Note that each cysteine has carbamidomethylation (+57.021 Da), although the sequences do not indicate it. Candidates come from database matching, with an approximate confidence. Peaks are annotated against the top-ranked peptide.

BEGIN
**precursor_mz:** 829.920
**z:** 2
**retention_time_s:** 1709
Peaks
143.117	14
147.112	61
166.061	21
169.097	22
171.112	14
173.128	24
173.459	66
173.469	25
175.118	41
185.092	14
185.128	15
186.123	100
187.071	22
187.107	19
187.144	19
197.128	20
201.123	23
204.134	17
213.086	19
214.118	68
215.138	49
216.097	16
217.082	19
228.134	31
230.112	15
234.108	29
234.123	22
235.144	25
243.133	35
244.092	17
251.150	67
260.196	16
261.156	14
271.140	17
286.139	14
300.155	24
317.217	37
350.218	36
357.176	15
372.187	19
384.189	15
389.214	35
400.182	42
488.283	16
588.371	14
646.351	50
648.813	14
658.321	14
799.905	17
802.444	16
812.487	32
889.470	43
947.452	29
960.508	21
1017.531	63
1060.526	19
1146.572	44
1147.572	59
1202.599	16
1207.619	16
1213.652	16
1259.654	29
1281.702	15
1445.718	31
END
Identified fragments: 147.112 y1, 389.214 y4, 488.283 y5, 646.351 y7, 802.444 y9, 889.470 y10, 960.508 y11, 1146.572 y13, 1259.654 y14, 1445.718 y16, 214.118 b2, 271.140 b3, 400.182 b4, 201.123 y2-17, 372.187 y4-17, 186.123 a2, 216.097 int. ASG, 286.139 int. VGE, 300.155 int. GEI, 1147.572 y13 M+1
Top hit: NVGEIADASGVGTVGNAK
Estimated confidence: 99%
Mods: none
Elemental formula: C68H115N21O27
Share of listed intensity explained: 40%
Backbone bonds with an ion: 11 of 17
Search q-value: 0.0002
Observed mass: 1657.825 Da
Order not shown by the fragments: N1-V2, A6-D7, G10-V11, G12-T13, G15-A17

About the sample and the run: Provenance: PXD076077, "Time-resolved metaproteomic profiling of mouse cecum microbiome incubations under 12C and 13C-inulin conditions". The enzyme used for digestion was trypsin. Run on Orbitrap Fusion, fragmented with HCD.